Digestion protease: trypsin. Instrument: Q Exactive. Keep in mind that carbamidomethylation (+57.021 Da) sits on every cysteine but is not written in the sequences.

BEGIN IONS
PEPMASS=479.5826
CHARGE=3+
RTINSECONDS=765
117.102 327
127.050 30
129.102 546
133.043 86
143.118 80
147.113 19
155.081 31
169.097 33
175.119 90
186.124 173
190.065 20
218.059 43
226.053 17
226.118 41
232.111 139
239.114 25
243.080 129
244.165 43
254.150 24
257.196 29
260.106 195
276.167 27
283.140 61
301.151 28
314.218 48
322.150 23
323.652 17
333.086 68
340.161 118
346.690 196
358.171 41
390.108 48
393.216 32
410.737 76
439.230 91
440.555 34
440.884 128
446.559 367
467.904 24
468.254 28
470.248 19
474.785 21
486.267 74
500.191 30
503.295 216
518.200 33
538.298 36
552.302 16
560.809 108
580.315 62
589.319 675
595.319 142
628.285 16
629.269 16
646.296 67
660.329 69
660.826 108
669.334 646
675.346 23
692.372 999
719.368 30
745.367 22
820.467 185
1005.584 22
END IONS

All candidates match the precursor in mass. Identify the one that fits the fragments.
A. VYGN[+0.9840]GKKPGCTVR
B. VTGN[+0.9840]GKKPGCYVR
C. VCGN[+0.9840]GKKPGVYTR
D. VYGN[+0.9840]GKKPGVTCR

The answer is VCGN[+0.9840]GKKPGVYTR, option C. Matching the b and y ions to the spectrum gives 2 for A, 2 for B, 17 for C and 2 for D.

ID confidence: very strong
Annotation:
* 692.372 = y6
* 589.319 = y11^2+
* 669.334 = y12^2+
* 446.559 = y12^3+
* 503.295 = y9^2+
* 346.690 = y6^2+
* 260.106 = b2
* 820.467 = y7
* 186.124 = internal GK
* 595.319 = y5
* 232.111 = a2
* 560.809 = y10^2+
* 660.826 = y12-NH3^2+
* 439.230 = y3
* 175.119 = y1
* 133.043 = immonium C(cam)
* 410.737 = y7^2+
* 660.329 = y12-H2O^2+
* 333.086 = internal CGN[+0.9840]
* 580.315 = y11-H2O^2+
* 390.108 = internal CGN[+0.9840]G
* 314.218 = internal GKK
* 218.059 = internal CG
* 358.171 = internal GN[+0.9840]GK
* 538.298 = y4
* 393.216 = y11^3+
* 155.081 = internal PG
* 257.196 = internal KK
* 301.151 = internal N[+0.9840]GK
* 276.167 = y2
* 254.150 = internal PGV
* 675.346 = y6-NH3
* 745.367 = b7
* 1005.584 = y9
* 474.785 = y8^2+
* 190.065 = internal CG-CO